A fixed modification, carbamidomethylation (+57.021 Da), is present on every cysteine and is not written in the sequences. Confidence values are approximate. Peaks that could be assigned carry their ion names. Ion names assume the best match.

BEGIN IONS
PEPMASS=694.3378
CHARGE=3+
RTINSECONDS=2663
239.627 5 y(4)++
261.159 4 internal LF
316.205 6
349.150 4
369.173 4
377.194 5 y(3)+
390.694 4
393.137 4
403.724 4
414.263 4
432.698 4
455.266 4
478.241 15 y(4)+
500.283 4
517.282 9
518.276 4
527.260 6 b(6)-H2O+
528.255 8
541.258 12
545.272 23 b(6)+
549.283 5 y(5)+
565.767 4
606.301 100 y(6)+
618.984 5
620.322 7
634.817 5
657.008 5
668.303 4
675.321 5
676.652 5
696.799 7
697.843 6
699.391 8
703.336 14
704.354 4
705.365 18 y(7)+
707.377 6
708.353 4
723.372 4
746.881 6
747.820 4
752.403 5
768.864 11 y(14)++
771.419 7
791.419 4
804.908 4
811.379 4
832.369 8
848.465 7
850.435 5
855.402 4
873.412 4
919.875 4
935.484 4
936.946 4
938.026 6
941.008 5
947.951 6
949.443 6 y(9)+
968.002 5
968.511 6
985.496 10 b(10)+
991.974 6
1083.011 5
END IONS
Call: VGSGPFPTELFDEVGATMAR
Probability correct: 90%
Modifications: none
Formula: C92H141N23O30S
Theoretical neutral mass: 2079.9935 Da
Cleavages seen: 8 of 19
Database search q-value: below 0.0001
Residues the ladder does not order: V1-F6, P7-L10, D12-E13, M18-R20

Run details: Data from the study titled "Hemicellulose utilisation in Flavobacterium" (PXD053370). The sample comes from Flavobacterium sp. F52. Sample conditions: material: whole cells; medium: minimal A medium with glucose. Digestion of the proteins employed trypsin. The spectra were recorded on Orbitrap Fusion.